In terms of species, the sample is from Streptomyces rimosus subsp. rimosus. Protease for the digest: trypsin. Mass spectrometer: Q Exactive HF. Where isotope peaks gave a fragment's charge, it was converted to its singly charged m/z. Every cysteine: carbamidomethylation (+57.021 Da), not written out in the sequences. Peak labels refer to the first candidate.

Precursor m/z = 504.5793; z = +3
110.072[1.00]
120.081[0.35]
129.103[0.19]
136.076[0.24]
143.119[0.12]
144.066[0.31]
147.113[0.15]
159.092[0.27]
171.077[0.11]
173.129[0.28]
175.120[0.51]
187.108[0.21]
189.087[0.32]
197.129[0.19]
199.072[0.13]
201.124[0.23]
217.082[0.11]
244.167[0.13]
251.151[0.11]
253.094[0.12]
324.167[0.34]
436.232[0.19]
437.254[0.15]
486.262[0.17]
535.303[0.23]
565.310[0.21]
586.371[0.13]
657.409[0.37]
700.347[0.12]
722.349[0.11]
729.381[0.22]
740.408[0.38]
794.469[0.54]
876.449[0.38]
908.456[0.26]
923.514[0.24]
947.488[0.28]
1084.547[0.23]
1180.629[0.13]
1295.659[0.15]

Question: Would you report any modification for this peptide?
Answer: Modifications to report: none.

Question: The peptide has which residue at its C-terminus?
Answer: It is arginine (R).

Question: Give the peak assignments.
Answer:
110.07 H immonium
159.09 W immonium
175.12 y1
189.09 a2
199.07 b2-18
217.08 b2
586.37 y5
657.41 y6
794.47 y7
923.51 y8
1180.63 y10
1295.66 y11

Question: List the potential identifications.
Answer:
1) DTDAWEHAQALVR, probability 0.99